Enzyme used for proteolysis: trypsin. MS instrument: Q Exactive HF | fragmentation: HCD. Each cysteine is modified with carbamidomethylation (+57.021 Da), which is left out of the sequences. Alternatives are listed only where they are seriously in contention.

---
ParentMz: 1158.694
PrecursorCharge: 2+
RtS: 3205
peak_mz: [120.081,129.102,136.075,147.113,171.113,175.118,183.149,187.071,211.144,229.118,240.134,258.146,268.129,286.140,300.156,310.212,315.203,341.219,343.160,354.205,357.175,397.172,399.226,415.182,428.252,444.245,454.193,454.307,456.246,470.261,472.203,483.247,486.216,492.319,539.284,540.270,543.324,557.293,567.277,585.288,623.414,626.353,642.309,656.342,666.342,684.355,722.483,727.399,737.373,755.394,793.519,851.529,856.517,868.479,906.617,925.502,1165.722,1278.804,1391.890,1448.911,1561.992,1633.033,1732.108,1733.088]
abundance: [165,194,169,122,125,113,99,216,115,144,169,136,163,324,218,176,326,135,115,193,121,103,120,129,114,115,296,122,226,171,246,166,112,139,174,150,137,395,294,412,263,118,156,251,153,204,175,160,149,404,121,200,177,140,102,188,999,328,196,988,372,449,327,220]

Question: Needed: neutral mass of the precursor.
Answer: Taking the proton mass 1.00728 off the m/z and then multiplying by 2 gives 2315.373 Da.

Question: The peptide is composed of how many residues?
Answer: 23 amino acid residues.

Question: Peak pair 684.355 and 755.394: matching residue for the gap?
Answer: The gap is 71.039, which matches alanine (A), residue mass 71.037.

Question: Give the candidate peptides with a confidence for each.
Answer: EGVEGIVAIGLIPLVSILVEPAK
Estimated probability: 0.99

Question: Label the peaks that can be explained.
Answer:
* 147.113 = y1
* 315.203 = y3
* 444.245 = y4
* 856.517 = y8
* 1165.722 = y11
* 1278.804 = y12
* 1391.890 = y13
* 1448.911 = y14
* 1561.992 = y15
* 1633.033 = y16
* 1732.108 = y17
* 187.071 = b2
* 286.140 = b3
* 415.182 = b4
* 472.203 = b5
* 585.288 = b6
* 684.355 = b7
* 755.394 = b8
* 868.479 = b9
* 925.502 = b10
* 129.102 = y1-H2O
* 268.129 = b3-H2O
* 397.172 = b4-H2O
* 454.193 = b5-H2O
* 567.277 = b6-H2O
* 666.342 = b7-H2O
* 258.146 = a3
* 557.293 = a6
* 727.399 = a8
* 171.113 = int. GI
* 183.149 = int. IP-CO
* 211.144 = int. IP
* 229.118 = int. VE
* 300.156 = int. EGI
* 310.212 = int. PLV
* 341.219 = int. GIVA
* 343.160 = int. GVEG
* 399.226 = int. VEGI
* 623.414 = int. PLVSIL